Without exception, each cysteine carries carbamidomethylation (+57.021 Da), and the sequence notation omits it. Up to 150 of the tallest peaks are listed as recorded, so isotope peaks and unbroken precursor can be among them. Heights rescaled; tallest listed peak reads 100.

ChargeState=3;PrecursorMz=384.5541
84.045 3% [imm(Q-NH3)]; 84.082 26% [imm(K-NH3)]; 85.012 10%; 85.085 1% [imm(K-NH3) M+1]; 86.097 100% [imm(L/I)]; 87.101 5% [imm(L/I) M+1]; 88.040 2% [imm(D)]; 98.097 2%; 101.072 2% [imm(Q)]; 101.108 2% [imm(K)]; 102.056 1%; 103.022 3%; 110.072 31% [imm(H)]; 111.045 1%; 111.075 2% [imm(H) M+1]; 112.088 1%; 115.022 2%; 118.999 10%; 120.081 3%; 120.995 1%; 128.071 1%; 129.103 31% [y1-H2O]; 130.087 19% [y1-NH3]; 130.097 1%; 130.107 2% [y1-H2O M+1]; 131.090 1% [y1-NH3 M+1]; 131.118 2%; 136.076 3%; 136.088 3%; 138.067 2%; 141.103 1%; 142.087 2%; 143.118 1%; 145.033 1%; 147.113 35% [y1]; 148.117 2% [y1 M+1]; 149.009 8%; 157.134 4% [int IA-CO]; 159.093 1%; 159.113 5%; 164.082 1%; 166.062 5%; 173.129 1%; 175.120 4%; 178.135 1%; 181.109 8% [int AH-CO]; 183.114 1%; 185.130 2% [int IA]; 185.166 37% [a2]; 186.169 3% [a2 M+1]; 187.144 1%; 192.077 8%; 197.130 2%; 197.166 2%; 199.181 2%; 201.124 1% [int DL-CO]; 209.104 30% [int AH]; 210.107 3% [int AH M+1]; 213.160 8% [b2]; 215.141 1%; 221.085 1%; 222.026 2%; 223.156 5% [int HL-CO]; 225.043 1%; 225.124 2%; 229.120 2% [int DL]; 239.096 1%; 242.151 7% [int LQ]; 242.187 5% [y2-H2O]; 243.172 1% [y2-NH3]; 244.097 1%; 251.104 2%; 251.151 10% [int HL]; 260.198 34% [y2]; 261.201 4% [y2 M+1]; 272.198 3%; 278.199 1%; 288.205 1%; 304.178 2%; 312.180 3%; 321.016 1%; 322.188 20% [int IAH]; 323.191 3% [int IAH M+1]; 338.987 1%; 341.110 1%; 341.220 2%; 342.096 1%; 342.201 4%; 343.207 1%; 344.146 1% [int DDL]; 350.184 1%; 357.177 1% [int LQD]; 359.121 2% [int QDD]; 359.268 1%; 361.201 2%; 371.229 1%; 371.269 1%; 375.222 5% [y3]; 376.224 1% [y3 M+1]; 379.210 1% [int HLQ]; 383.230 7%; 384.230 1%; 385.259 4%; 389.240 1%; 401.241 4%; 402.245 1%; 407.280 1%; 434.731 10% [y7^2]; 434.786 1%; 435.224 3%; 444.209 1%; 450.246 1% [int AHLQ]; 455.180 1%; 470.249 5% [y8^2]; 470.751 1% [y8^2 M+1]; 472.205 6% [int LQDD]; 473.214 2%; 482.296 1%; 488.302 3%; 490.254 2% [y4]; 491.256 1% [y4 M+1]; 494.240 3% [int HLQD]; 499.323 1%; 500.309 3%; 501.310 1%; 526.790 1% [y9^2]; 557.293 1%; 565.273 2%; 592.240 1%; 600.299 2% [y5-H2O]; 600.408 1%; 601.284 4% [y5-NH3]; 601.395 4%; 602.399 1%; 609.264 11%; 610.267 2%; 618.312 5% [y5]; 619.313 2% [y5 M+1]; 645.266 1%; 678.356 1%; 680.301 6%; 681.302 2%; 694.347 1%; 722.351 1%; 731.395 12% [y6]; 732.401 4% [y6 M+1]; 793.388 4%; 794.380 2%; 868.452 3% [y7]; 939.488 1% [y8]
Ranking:
* VIAHLQDDLK, probability 99%
Modified residues: none | Calculated mass: 1150.6346 Da | Mass error: +5.1 ppm | Share of listed intensity explained: 72% | Neutral mass: 1150.640 Da

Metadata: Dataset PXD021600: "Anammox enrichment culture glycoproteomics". The study covers Candidatus Kuenenia stuttgartensis and Candidatus Brocadia sapporoensis. Digested with trypsin. Which instrument and fragmentation? Q Exactive and HCD.